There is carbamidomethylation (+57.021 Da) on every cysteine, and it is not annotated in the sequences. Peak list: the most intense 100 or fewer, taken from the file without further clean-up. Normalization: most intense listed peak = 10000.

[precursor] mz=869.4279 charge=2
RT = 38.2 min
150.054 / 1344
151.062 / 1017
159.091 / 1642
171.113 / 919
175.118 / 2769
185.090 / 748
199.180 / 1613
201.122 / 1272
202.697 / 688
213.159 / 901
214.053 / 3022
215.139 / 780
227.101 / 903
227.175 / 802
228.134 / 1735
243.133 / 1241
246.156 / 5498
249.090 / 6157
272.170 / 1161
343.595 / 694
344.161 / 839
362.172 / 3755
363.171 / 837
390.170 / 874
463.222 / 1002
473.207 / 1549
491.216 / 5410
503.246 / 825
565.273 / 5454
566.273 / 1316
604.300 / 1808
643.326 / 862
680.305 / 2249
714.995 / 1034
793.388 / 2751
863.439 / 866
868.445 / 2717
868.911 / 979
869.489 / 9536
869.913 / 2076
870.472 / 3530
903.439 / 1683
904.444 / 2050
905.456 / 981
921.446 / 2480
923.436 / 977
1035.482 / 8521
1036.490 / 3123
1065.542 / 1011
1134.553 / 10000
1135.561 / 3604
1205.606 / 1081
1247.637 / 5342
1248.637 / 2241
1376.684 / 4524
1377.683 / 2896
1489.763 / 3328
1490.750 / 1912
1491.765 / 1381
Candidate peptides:
1) TM[Oxidation]LEIVNQLDGFDAR | 0.99
Modified residues: oxidation on M2 | Molecular formula: C74H120N20O26S | Calculated monoisotopic mass: 1736.8403 Da | Explained intensity: 66% | Bond coverage: 11 of 14 | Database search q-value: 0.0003 | Residues whose order the peaks leave open: T1-M2, G11-D13
Annotation: 175.118 y1, 185.090 b2-CH4SO, 213.159 internal-IV, 215.139 internal-LE-CO, 243.133 internal-LE, 246.156 y2, 249.090 b2, 344.161 b3-H2O, 362.172 b3, 363.171 b3 M+1, 390.170 internal-M[Oxidation]LE, 463.222 a4, 473.207 b4-H2O, 491.216 b4, 565.273 y5, 566.273 y5 M+1, 604.300 b5, 680.305 y6, 793.388 y7, 903.439 y8-H2O, 921.446 y8, 1035.482 y9, 1036.490 y9 M+1, 1134.553 y10, 1135.561 y10 M+1, 1247.637 y11, 1248.637 y11 M+1, 1376.684 y12, 1377.683 y12 M+1, 1489.763 y13

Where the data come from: The sample was taken from Nicotiana benthamiana. Digested with trypsin. Instrument = Q Exactive; fragmentation = HCD.